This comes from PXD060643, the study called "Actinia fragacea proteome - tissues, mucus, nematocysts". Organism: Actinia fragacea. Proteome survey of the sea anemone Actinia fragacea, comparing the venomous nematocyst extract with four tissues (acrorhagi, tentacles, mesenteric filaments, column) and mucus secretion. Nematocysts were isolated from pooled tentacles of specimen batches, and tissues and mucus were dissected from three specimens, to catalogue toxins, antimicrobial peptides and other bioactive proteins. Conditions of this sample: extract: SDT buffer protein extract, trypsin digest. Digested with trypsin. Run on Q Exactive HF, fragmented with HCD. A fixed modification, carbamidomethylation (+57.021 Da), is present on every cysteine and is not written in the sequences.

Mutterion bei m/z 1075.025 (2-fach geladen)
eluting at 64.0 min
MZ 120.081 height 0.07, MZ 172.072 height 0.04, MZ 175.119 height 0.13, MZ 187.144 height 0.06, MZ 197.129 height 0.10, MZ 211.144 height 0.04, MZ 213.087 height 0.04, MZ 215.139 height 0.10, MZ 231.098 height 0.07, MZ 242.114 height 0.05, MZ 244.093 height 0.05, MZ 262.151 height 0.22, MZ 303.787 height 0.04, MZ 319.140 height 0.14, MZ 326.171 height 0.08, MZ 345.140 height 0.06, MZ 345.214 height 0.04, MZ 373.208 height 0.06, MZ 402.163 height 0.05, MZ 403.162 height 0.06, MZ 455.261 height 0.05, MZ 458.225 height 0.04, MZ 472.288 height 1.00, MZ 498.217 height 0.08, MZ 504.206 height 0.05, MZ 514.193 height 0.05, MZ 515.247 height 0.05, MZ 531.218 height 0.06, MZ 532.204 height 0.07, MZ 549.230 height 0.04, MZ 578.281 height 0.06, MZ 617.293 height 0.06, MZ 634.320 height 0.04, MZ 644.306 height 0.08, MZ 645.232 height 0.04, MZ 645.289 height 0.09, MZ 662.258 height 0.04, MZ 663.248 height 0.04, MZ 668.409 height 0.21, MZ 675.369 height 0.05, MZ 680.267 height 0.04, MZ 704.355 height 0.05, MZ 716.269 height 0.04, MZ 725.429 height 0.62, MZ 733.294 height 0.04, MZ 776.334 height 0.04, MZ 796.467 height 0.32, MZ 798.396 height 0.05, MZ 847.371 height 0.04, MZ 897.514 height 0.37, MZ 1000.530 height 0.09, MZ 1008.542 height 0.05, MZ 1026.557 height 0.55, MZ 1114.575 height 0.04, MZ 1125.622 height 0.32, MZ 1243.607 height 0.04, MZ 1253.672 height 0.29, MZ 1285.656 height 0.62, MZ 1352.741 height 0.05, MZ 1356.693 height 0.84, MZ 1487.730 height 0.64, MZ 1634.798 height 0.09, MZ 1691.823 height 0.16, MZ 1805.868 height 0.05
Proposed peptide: none found